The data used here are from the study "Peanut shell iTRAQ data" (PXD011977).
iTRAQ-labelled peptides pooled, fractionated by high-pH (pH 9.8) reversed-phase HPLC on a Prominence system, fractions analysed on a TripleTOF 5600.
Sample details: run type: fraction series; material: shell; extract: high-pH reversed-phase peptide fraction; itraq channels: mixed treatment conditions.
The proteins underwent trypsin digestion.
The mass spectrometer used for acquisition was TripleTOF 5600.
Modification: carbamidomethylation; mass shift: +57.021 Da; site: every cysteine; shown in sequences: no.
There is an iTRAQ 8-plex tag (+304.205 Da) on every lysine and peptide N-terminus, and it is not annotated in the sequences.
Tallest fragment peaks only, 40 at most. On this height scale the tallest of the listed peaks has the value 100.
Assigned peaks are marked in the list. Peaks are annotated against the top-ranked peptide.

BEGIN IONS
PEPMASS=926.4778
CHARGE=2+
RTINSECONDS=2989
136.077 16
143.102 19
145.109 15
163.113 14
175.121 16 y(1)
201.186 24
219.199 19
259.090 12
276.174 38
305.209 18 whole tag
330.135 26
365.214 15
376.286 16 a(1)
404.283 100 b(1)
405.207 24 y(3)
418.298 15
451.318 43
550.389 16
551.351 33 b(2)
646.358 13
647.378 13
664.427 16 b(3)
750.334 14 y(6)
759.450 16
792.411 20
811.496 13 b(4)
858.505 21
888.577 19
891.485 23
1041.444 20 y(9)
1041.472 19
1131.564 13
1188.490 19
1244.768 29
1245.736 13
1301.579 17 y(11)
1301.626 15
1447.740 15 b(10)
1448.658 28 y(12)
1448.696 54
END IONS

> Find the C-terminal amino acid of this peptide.
R, arginine.

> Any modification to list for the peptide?
None.

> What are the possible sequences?
VFLFGSFTEDETR (99%)

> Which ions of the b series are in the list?
b1, b2, b3, b4 and b10.